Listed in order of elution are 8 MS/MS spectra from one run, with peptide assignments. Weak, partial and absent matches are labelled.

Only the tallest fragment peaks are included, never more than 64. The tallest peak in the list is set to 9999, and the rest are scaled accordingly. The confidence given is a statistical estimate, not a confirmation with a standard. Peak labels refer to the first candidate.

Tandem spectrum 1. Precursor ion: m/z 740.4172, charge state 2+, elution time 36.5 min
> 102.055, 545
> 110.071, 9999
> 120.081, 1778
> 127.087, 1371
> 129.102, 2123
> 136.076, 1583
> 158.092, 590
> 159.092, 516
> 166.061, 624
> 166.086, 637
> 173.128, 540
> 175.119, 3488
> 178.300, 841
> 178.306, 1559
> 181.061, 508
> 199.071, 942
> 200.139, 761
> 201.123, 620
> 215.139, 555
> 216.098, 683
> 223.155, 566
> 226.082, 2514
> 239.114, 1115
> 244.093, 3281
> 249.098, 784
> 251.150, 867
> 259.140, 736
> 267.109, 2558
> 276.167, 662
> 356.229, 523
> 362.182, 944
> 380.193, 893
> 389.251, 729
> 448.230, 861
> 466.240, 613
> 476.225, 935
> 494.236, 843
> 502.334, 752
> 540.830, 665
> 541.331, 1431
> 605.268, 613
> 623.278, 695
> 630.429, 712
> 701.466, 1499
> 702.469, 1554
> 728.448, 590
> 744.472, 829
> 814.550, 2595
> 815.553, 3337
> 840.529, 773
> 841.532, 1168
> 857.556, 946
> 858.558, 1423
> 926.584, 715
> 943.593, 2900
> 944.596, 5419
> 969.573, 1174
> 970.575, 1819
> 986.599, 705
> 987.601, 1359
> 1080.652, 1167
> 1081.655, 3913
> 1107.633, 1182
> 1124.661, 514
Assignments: 102.055 -> a1; 110.071 -> Imm-H; 158.092 -> y1-NH3; 175.119 -> y1; 216.098 -> a2; 226.082 -> b2-H2O; 244.093 -> b2; 259.140 -> y2-NH3; 276.167 -> y2; 356.229 -> int. LAK(+43.01); 362.182 -> int. IHE-H2O; 380.193 -> int. IHE; 389.251 -> y3; 466.240 -> a4; 476.225 -> b4-H2O; 494.236 -> b4; 502.334 -> y4; 605.268 -> b5-H2O; 623.278 -> b5; 744.472 -> y6; 840.529 -> y7-NH3; 857.556 -> y7; 969.573 -> y8-NH3; 986.599 -> y8
Sequences that fit:
  ENIHELAK(+43.01)IITR, probability 0.50
Precursor neutral mass: 1478.820 Da

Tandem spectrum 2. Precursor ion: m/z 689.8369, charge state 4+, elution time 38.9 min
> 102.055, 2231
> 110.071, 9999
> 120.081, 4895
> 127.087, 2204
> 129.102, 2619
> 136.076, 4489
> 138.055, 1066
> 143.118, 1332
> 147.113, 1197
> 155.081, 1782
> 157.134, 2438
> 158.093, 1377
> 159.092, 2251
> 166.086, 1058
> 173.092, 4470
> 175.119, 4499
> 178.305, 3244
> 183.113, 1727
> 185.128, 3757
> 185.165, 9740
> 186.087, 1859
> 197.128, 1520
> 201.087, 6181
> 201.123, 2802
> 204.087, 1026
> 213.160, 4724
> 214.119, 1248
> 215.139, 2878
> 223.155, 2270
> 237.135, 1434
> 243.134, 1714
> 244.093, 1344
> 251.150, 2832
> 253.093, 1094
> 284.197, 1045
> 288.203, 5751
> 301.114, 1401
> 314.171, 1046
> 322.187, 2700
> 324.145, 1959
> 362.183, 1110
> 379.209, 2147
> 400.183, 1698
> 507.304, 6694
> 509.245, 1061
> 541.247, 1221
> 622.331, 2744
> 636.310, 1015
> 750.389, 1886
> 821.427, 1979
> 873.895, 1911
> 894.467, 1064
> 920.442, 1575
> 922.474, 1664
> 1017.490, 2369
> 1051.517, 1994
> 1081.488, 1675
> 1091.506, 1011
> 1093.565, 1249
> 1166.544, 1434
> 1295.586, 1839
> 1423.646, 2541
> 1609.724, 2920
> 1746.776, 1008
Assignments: 102.055 -> Imm-E; 110.071 -> Imm-H; 120.081 -> Imm-F; 129.102 -> y1-H2O; 147.113 -> y1; 159.092 -> Imm-W; 185.165 -> a2; 213.160 -> b2; 284.197 -> b3; 301.114 -> int. NAD; 314.171 -> int. LAE; 400.183 -> int. VNAD; 507.304 -> y4; 622.331 -> y5; 750.389 -> y6; 821.427 -> y7; 873.895 -> y14^2; 922.474 -> y8; 1051.517 -> y9; 1166.544 -> y10; 1295.586 -> y11; 1423.646 -> y12; 1609.724 -> y13; 1746.776 -> y14
Sequences that fit:
  VLAEVNADVVHWQEDETAQDGFRK, probability 0.99
Elemental formula: C120H182N34O41
Monoisotopic mass: 2755.3202 Da
Cleavages seen: 14 of 23
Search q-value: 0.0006
Precursor neutral mass: 2755.318 Da
Termini: one end was not made by the enzyme

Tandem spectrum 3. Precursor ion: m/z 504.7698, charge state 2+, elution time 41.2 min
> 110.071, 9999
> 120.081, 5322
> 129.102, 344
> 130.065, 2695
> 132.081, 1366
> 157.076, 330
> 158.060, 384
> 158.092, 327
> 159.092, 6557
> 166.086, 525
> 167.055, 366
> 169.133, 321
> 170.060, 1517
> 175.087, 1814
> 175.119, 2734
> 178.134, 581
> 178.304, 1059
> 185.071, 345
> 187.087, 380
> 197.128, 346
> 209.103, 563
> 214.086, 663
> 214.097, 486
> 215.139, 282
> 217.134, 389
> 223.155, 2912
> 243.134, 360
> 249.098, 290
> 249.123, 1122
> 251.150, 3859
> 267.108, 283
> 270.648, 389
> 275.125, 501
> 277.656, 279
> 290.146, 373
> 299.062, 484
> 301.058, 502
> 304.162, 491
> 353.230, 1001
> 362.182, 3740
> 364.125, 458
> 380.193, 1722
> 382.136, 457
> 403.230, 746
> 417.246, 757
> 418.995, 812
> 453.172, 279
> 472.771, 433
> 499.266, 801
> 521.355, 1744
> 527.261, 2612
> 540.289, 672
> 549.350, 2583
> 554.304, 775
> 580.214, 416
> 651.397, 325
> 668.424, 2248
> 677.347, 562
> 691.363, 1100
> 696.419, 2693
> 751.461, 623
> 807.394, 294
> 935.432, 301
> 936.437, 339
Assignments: 120.081 -> Imm-F; 166.086 -> y1; 217.134 -> b4-NH3^2; 249.123 -> y2-CH4SO; 353.230 -> b3; 472.771 -> precursor-CH4SO^2; 521.355 -> a5; 549.350 -> b5; 668.424 -> a6; 696.419 -> b6
Sequences that fit:
  RPVPVFM(+15.99)F, probability 0.50
Precursor neutral mass: 1007.525 Da

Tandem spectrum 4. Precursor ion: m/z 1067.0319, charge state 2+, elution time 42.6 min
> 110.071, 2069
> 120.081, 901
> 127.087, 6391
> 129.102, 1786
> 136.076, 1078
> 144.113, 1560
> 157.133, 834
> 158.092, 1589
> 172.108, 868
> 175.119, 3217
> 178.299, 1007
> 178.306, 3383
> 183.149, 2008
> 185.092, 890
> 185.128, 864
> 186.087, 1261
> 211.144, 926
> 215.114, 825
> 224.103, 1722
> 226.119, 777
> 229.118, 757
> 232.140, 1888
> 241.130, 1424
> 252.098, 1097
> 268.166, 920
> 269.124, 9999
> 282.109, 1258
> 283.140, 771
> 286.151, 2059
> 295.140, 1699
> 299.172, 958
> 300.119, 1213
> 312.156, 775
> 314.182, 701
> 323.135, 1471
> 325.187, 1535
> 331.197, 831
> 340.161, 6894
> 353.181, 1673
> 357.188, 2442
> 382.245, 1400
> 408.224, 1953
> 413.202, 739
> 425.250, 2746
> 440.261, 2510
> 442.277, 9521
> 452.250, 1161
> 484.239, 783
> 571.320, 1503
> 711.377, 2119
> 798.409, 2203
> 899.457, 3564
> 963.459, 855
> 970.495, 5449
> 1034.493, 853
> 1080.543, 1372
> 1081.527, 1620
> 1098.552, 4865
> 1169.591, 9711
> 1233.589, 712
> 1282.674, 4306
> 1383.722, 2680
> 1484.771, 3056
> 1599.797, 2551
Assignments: 144.113 -> a1; 158.092 -> y1-NH3; 175.119 -> y1; 215.114 -> y2-NH3; 232.140 -> y2; 268.166 -> int. PIG; 269.124 -> b2-NH3; 286.151 -> b2; 299.172 -> int. NAL; 340.161 -> b3-NH3; 357.188 -> b3; 425.250 -> y4-NH3; 442.277 -> y4; 571.320 -> y5; 711.377 -> y7-CH4SO; 798.409 -> y8-CH4SO; 899.457 -> y9-CH4SO; 963.459 -> y9; 970.495 -> y10-CH4SO; 1034.493 -> y10; 1098.552 -> y11-CH4SO; 1169.591 -> y12-CH4SO; 1233.589 -> y12; 1282.674 -> y13-CH4SO; 1383.722 -> y14-CH4SO; 1484.771 -> y15-CH4SO; 1599.797 -> y16-CH4SO
Sequences that fit:
  K(+43.01)NALDTTLAQATSGM(+15.99)EPIGR, probability 0.85
Elemental formula: C87H149N27O33S
Monoisotopic mass: 2132.0532 Da
Cleavages seen: 9 of 19
Precursor neutral mass: 2132.049 Da

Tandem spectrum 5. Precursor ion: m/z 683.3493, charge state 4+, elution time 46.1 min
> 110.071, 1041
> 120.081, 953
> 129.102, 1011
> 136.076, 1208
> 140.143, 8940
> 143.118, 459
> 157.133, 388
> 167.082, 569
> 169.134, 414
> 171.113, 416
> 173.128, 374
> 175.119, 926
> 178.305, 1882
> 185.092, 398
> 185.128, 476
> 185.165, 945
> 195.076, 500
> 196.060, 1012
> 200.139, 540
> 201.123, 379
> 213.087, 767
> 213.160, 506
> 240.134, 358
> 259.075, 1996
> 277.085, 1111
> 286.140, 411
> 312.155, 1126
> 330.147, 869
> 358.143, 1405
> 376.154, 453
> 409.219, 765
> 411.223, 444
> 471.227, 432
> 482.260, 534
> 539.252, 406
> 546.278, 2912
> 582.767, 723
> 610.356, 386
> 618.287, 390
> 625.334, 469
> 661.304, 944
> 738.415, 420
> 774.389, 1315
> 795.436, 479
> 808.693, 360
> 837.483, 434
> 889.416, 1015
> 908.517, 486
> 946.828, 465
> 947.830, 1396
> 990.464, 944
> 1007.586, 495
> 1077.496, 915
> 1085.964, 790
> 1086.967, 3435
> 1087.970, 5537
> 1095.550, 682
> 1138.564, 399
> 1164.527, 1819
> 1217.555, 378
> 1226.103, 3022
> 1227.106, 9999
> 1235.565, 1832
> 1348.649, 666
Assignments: 110.071 -> Imm-H; 120.081 -> Imm-F; 175.119 -> y1; 213.087 -> b2-CH4SO; 259.075 -> b2-H2O; 277.085 -> b2; 286.140 -> int. DVA; 312.155 -> b3-CH4SO; 358.143 -> b3-H2O; 376.154 -> b3; 409.219 -> y3; 411.223 -> int. PVDV; 471.227 -> b4-H2O; 482.260 -> b5-CH4SO; 539.252 -> y9^2; 546.278 -> y4; 582.767 -> y10^2; 618.287 -> y11^2; 661.304 -> y5; 738.415 -> b7-CH4SO; 774.389 -> y6; 889.416 -> y7; 990.464 -> y8; 1077.496 -> y9; 1095.550 -> b10-H2O; 1164.527 -> y10; 1217.555 -> y11-H2O; 1235.565 -> y11; 1348.649 -> y12
Sequences that fit:
  EM(+15.99)VLGQKPVDVAVIASSTDLDHSFR, probability 0.99
Elemental formula: C118H192N32O40S
Monoisotopic mass: 2729.3694 Da
Cleavages seen: 13 of 24
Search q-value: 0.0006
Protein match: Alpha-2-macroglobulin (O3P69_017494, A0AAW0TWQ8)
Protein's organism: Scylla paramamosain
Precursor neutral mass: 2729.368 Da
Termini: one end was not made by the enzyme

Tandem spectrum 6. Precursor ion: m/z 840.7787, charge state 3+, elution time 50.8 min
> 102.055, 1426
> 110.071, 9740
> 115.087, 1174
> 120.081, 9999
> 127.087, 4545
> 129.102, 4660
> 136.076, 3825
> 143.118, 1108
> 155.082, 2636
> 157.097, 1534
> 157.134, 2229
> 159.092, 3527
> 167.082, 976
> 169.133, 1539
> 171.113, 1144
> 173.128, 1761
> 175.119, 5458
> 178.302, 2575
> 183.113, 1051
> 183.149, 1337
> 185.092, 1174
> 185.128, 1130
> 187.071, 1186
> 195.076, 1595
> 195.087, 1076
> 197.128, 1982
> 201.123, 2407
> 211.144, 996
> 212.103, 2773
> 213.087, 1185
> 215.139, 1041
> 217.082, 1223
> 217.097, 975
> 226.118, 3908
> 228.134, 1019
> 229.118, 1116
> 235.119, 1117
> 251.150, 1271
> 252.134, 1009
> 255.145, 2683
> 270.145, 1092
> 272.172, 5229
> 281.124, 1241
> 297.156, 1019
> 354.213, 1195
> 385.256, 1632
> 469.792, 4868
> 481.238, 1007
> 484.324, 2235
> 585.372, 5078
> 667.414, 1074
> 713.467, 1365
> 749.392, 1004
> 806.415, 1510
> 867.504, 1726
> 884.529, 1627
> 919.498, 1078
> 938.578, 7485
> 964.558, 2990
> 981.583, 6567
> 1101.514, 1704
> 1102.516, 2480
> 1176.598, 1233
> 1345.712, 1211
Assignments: 102.055 -> Imm-E; 110.071 -> Imm-H; 120.081 -> Imm-F; 127.087 -> int. PG-CO; 143.118 -> int. GI-CO; 155.082 -> int. PG; 157.097 -> int. PS-CO; 167.082 -> int. PS-H2O; 171.113 -> int. GI; 173.128 -> int. SL-CO; 175.119 -> y1; 183.113 -> int. SL-H2O; 183.149 -> int. IP-CO; 185.092 -> int. PS; 187.071 -> int. EG; 195.076 -> b2-NH3; 195.087 -> int. HG; 201.123 -> int. SL; 211.144 -> int. IP; 212.103 -> b2; 217.082 -> int. SE; 226.118 -> int. PGA; 251.150 -> int. LH; 255.145 -> y2-NH3; 272.172 -> y2; 281.124 -> b3-H2O; 385.256 -> y3; 481.238 -> b5-H2O; 484.324 -> y4; 585.372 -> y5; 749.392 -> b7; 806.415 -> b8; 867.504 -> y8-NH3; 884.529 -> y8; 919.498 -> b9; 964.558 -> y9-NH3; 981.583 -> y9; 1176.598 -> b12
Sequences that fit:
  NPSLSLHGIEGAFSEPGAK(+43.01)TVIPR, probability 0.80
Precursor neutral mass: 2519.314 Da

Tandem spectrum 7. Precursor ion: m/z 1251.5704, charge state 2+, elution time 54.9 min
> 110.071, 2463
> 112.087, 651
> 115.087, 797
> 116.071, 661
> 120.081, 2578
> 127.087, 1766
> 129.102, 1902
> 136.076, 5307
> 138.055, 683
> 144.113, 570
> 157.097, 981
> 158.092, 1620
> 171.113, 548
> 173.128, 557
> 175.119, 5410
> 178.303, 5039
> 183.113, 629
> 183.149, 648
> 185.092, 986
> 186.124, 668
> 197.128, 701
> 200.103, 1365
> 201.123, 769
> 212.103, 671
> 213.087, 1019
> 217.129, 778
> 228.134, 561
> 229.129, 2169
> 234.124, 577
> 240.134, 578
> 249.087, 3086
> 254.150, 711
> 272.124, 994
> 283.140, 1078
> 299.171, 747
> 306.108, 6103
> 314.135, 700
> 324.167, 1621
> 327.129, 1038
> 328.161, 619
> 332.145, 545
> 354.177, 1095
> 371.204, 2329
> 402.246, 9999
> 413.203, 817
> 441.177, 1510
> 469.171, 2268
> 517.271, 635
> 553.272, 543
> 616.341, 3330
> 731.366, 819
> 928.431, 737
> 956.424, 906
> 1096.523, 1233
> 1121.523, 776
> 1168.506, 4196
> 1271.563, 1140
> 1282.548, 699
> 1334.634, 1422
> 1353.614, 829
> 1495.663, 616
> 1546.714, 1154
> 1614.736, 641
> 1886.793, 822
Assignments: 112.087 -> Imm-R-NH3; 120.081 -> Imm-F; 129.102 -> int. GV-CO; 136.076 -> Imm-Y; 157.097 -> int. GV; 158.092 -> y1-NH3; 171.113 -> int. VA; 175.119 -> y1; 185.092 -> int. PS; 213.087 -> int. PD; 228.134 -> int. GVA; 229.129 -> y2-NH3; 249.087 -> b2; 272.124 -> int. VDG; 306.108 -> b3; 327.129 -> int. PDN; 328.161 -> int. NVN; 402.246 -> y4; 441.177 -> a4; 469.171 -> b4; 517.271 -> y5; 553.272 -> int. PSRPD; 616.341 -> y6; 731.366 -> y7; 928.431 -> a8; 956.424 -> b8; 1121.523 -> y10; 1168.506 -> b10; 1282.548 -> b11; 1334.634 -> y12; 1495.663 -> b13; 1546.714 -> y14; 1886.793 -> b16
Sequences that fit:
  (+27.99)-YGGYFPSRPDNVNFEDVDGVAR, probability 0.90
Elemental formula: C111H156N30O37
Monoisotopic mass: 2501.1248 Da
Cleavages seen: 13 of 21
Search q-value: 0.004
Precursor neutral mass: 2501.126 Da

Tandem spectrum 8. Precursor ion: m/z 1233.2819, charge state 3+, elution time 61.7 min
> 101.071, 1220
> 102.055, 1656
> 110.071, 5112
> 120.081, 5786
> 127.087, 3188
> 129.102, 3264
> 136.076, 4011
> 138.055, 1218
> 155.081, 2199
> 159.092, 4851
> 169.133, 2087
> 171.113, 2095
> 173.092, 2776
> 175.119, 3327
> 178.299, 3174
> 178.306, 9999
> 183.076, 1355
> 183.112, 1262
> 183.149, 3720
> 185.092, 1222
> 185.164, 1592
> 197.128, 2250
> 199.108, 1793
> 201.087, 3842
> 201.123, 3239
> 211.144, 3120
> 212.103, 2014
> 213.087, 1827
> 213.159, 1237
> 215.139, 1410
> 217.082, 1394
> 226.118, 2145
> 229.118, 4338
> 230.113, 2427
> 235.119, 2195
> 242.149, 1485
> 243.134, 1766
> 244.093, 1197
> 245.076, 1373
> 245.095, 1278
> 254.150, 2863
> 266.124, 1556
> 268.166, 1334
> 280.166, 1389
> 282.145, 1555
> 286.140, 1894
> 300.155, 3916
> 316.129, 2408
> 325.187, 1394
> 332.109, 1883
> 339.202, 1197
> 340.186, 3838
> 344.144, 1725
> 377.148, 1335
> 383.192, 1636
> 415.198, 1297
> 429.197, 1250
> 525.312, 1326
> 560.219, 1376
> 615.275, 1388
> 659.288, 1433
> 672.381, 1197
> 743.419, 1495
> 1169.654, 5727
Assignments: 101.071 -> Imm-Q; 102.055 -> a1; 110.071 -> Imm-H; 120.081 -> Imm-F; 129.102 -> y1-H2O; 159.092 -> Imm-W; 173.092 -> a2; 183.076 -> b2-H2O; 201.087 -> b2; 266.124 -> int. GHA; 282.145 -> b3-H2O; 286.140 -> int. PTS; 300.155 -> b3; 340.186 -> int. PLE; 377.148 -> int. TQM(+15.99); 415.198 -> int. VEW; 429.197 -> b4; 525.312 -> y5; 615.275 -> b5; 672.381 -> y6; 743.419 -> y7
Sequences that fit:
  EAVEWVEAVTQM(+15.99)PLEWPTSEGLVDQLAFGHALK as its M+1 isotope, probability 0.55
Precursor neutral mass: 3696.824 Da (M+1 peak)

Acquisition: The biological material was derived from Scylla paramamosain. Digestion of the proteins employed trypsin. Instrument and fragmentation method: Orbitrap Fusion Lumos, HCD.